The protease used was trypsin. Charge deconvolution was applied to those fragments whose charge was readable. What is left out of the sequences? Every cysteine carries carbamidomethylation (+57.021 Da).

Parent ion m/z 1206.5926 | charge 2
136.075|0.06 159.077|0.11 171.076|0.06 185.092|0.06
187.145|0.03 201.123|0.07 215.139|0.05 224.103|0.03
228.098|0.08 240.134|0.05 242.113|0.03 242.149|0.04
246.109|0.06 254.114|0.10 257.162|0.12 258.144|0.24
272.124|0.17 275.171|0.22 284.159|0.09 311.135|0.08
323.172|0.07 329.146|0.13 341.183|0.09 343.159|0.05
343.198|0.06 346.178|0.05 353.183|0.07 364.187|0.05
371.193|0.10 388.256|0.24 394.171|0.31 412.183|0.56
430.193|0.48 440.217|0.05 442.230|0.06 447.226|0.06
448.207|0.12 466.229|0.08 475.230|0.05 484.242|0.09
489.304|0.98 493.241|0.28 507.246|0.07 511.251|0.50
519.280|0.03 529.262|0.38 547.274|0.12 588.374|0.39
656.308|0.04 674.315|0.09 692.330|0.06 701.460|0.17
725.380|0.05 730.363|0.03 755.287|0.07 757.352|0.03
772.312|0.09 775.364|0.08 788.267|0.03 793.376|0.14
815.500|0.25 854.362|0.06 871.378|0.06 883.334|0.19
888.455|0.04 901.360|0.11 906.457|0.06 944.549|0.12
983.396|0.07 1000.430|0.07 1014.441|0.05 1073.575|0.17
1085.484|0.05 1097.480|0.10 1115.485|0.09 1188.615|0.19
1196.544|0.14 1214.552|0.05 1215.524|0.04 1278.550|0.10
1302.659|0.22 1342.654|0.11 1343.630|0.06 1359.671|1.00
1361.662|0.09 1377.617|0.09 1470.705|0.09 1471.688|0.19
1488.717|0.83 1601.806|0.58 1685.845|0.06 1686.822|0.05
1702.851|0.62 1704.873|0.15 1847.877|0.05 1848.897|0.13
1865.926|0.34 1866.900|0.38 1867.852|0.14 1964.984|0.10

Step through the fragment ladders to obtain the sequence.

Neutral mass 2411.171 Da (precursor m/z 1206.5926, 2+).

Starting from water plus a proton (19.018), the y series reads from the C-terminus:
y2 275.171: +256.153 = a gap that may be K + Q (this step gives no order)
y3 388.256: +113.085 = L/I
y4 489.304: +101.048 = T
y5 588.374: +99.070 = V
y6 701.460: +113.086 = L/I
y7 815.500: +114.040 = N
y8 944.549: +129.049 = E
y9 1073.575: +129.026 = E
y10 1188.615: +115.040 = D
y11 1302.659: +114.044 = N
y12 1359.671: +57.012 = G
y13 1488.717: +129.046 = E
y14 1601.806: +113.089 = L/I
y15 1702.851: +101.045 = T
y16 1865.926: +163.075 = Y
y17 1964.984: +99.058 = V
Taking the last y ion from MH+ leaves 447.19 = an unread stretch

b ladder (N-terminus first), start = proton (1.007):
b2 159.077: +158.070 = a gap that may be A + S, or G + T (this step gives no order)
b3 246.109: +87.032 = S
b5 448.207: +202.098 = perhaps T + T
b6 547.274: +99.067 = V

Partial sequence: [158.070]S[202.098]VYTLEGNDEENLVTL[256.153]. I and L are not distinguished.

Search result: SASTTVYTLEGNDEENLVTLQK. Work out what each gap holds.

SA weighs 158.069, for the gap of 158.070.
TT weighs 202.095, for the gap of 202.098.
QK weighs 256.154, for the gap of 256.153.
Calculated mass 2411.170 Da; observed 2411.171 Da.

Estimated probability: 99%
Labelled peaks: 275.171 -> y2 | 388.256 -> y3 | 489.304 -> y4 | 588.374 -> y5 | 701.460 -> y6 | 815.500 -> y7 | 944.549 -> y8 | 1073.575 -> y9 | 1188.615 -> y10 | 1302.659 -> y11 | 1359.671 -> y12 | 1488.717 -> y13 | 1601.806 -> y14 | 1702.851 -> y15 | 1865.926 -> y16 | 1964.984 -> y17 | 159.077 -> b2 | 246.109 -> b3 | 448.207 -> b5 | 547.274 -> b6 | 257.162 -> y2-H2O | 258.144 -> y2-NH3 | 1342.654 -> y12-NH3 | 1470.705 -> y13-H2O | 1471.688 -> y13-NH3 | 1685.845 -> y15-NH3 | 1848.897 -> y16-NH3 | 228.098 -> b3-H2O | 329.146 -> b4-H2O | 430.193 -> b5-H2O | 529.262 -> b6-H2O | 692.330 -> b7-H2O | 793.376 -> b8-H2O | 906.457 -> b9-H2O | 519.280 -> a6 | 187.145 -> internal-TL-CO | 201.123 -> internal-TV | 215.139 -> internal-TL | 242.149 -> internal-LQ | 343.198 -> internal-TLQ | 346.178 -> internal-TVY-H2O | 364.187 -> internal-TVY | 507.246 -> internal-YTLE | 136.075 -> imm(Y)